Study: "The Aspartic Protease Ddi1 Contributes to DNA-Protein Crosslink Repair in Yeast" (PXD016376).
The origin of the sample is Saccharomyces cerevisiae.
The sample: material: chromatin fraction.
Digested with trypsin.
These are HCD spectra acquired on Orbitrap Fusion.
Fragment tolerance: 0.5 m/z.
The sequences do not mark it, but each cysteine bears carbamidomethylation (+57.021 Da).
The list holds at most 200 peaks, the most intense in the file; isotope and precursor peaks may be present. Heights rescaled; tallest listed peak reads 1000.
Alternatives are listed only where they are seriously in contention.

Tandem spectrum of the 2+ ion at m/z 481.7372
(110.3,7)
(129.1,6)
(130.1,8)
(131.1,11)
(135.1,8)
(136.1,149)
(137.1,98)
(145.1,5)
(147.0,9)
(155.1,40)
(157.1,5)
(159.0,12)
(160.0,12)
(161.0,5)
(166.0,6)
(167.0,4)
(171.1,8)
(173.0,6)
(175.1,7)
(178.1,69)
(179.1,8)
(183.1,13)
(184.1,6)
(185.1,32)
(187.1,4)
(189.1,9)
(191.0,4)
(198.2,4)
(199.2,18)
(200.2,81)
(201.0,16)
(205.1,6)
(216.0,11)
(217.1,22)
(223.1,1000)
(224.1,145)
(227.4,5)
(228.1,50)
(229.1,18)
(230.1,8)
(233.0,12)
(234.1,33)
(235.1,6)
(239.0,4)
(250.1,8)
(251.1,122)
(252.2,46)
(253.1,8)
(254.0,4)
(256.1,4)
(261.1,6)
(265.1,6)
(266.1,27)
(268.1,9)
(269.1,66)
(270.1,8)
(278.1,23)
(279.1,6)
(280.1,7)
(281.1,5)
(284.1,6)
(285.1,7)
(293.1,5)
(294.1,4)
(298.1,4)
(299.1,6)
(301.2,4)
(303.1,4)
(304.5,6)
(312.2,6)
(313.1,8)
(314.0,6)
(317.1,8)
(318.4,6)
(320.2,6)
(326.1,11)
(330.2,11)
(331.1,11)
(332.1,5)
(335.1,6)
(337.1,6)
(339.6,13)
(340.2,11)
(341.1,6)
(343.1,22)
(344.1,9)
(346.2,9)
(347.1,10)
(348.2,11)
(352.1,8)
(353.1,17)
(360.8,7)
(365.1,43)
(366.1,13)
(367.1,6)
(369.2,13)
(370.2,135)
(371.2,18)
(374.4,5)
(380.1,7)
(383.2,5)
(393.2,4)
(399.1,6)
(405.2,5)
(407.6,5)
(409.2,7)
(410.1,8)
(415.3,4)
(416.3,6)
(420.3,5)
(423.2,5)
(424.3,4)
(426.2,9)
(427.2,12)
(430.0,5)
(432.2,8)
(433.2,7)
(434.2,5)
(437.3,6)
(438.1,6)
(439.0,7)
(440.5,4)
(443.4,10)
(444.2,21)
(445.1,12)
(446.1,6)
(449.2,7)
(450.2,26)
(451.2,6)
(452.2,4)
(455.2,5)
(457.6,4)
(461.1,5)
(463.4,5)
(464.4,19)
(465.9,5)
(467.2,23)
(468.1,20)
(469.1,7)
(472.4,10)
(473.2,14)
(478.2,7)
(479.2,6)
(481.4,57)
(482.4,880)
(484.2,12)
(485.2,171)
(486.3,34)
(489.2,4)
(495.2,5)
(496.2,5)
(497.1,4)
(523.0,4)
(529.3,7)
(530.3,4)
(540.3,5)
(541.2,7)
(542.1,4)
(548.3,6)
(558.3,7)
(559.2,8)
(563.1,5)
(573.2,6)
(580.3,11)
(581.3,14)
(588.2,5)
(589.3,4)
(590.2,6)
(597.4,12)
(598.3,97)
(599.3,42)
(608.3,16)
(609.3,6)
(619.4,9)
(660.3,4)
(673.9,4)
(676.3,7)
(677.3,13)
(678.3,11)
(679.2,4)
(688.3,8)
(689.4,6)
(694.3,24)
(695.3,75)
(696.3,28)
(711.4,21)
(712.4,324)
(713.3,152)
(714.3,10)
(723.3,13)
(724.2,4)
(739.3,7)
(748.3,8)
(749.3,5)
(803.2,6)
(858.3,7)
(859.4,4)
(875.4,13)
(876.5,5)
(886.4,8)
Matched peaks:
155.1: y1
269.1: y2
370.2: y3
485.2: y4
598.3: y5
712.4: y6
251.1: b2
365.1: b3
467.2: y4-H2O
695.3: y6-NH3
223.1: a2
450.2: a4
136.1: immonium Y
366.1: b3 iso1
371.2: y3 iso1
486.3: y4 iso1
599.3: y5 iso1
696.3: y6-NH3 iso1
713.3: y6 iso1
Proposed peptide: SYNIDTNK[Label:13C(6)15N(2)]
Confidence in the match: secure
Modified residues: a heavy SILAC label on K8; Elemental formula: C34[13C]6H63N9[15N]2O16; Calculated monoisotopic mass: 961.4596 Da; Backbone bonds with an ion: 6 of 7; Protein: Hydroxymethylglutaryl-CoA synthase (ERG13, P54839); Location: 111-118; Species: Saccharomyces cerevisiae; Precursor neutral mass: 961.460 Da; Order not fixed by the main ion series: S1-Y2